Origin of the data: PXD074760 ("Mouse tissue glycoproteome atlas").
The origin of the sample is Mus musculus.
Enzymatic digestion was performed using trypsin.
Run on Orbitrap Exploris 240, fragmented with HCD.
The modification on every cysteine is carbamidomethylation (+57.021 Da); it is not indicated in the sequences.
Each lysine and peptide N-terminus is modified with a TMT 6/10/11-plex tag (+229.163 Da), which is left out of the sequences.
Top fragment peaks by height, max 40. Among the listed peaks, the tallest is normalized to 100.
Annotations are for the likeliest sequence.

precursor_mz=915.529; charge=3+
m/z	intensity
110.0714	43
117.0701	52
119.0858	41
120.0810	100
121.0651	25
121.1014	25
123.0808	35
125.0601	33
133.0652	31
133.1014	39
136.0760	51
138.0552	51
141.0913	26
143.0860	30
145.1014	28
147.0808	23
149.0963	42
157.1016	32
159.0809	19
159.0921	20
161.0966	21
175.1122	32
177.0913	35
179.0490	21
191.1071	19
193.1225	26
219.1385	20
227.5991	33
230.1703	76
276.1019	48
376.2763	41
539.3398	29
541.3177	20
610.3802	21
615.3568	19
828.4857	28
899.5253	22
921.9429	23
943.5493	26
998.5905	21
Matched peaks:
y1 +K 376.2763
y2 +Y 539.3398
y3 +A 610.3802
y6 +GYL 943.5493
b5 828.4857
b6 +A 899.5253
b7 +V 998.5905
Imm-F 120.0810
Imm-Y 136.0760
Imm-W 159.0921
whole tag 230.1703
Call: VEWIAAVTFAAGTAALGYLAYK, probability 90%
Modified residues: only the fixed ones | Calculated monoisotopic mass: 2743.5355 Da | Explained intensity: 33% | Backbone bonds with an ion: 7 of 21 | Taxon: Mus musculus